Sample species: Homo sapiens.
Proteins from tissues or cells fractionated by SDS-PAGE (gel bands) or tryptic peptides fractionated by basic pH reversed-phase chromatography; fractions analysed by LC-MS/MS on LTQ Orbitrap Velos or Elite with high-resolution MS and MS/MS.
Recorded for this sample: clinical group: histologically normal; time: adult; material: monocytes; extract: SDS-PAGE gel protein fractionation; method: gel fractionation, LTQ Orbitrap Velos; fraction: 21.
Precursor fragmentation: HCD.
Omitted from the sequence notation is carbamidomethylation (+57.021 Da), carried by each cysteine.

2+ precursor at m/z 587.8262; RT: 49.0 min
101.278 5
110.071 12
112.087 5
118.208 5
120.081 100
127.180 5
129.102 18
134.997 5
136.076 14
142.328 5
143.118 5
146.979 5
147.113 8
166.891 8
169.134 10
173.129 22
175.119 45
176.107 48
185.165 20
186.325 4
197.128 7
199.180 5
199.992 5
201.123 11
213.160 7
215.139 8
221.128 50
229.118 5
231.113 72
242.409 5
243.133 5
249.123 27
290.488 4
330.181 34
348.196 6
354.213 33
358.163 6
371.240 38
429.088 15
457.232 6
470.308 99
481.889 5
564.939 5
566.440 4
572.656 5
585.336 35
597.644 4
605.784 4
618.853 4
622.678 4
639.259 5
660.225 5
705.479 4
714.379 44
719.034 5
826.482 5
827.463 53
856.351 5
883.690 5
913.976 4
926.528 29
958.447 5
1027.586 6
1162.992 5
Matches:
- FTVLQ[Deamidated]DVPVR - 99%
Modifications: deamidation on Q5
Elemental formula: C54H87N13O16
Precursor mass error: -1.3 ppm
Cleavages seen: 8 of 9
Species: Homo sapiens
Order taken from the database: P8-V9
What each peak is: 112.09: Imm-R-NH3; 120.08: Imm-F; 169.13: internal VP-CO; 173.13: internal TV-CO; 175.12: y1; 185.17: internal VL-CO; 197.13: internal VP; 201.12: internal TV; 213.16: internal VL; 215.14: internal LQ[Deamidated]-CO; 221.13: a2; 231.11: b2-H2O; 243.13: internal LQ[Deamidated]; 249.12: b2; 330.18: b3-H2O; 354.21: y3-NH3; 358.16: internal LQ[Deamidated]D; 371.24: y3; 457.23: internal VLQ[Deamidated]D; 470.31: y4; 585.34: y5; 714.38: y6; 827.46: y7; 926.53: y8; 1027.59: y9